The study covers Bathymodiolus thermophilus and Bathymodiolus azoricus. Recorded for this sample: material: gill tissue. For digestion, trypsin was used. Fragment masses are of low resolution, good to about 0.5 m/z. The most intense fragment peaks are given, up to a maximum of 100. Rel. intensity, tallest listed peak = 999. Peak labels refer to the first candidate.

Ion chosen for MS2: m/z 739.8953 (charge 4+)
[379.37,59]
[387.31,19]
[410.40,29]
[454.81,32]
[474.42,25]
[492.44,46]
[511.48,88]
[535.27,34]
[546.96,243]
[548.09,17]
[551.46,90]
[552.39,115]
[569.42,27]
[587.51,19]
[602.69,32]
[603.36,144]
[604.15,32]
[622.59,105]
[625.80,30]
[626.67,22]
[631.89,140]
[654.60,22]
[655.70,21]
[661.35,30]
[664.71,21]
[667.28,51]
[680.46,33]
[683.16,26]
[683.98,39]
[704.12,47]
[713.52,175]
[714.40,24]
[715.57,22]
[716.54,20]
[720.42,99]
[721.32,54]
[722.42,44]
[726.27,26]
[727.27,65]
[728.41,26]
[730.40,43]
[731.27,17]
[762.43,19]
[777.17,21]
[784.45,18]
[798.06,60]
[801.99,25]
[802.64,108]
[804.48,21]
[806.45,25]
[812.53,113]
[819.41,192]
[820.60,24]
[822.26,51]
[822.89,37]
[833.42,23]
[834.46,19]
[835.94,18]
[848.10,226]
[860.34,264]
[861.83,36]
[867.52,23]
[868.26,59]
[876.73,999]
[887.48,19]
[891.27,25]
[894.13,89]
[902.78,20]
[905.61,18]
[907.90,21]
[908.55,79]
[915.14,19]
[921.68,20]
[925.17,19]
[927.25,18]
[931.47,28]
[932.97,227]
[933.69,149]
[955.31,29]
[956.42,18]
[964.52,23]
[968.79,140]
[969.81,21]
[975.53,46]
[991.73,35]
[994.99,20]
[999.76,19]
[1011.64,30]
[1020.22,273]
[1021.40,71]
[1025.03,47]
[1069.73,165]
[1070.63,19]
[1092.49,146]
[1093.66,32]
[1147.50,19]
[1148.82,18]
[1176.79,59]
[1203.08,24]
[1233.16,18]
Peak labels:
720.42 → y_6
819.41 → y_7 +V
975.53 → y_9 +GV
812.53 → y_14^2
848.10 → y_15^2 +A
876.73 → y_16^2 +G
932.97 → y_17^2 +I
622.59 → y_17^3
968.79 → y_18^2 +A
802.64 → y_22^3
552.39 → b_6
908.55 → b_9 +PMQ
511.48 → b_10^2 +I
1092.49 → b_11 +A
546.96 → b_11^2
603.36 → b_12^2 +I
631.89 → b_13^2 +G
1020.22 → b_20^2
1069.73 → b_21^2 +V
721.32 → y_6 isotope
820.60 → y_7 isotope
1093.66 → b_11 isotope
Call: LGANPVPMQIAIGAEEDFKGVVDLITMK (99%)
Chemical formula: C132H218N32O40S2
Precursor mass error: +2.4 ppm
Intensity explained: 56%
Cleavages seen: 11 of 27
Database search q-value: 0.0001
Residues the ladder does not order: L1-V6, P7-Q9, E15-K19, D23-K28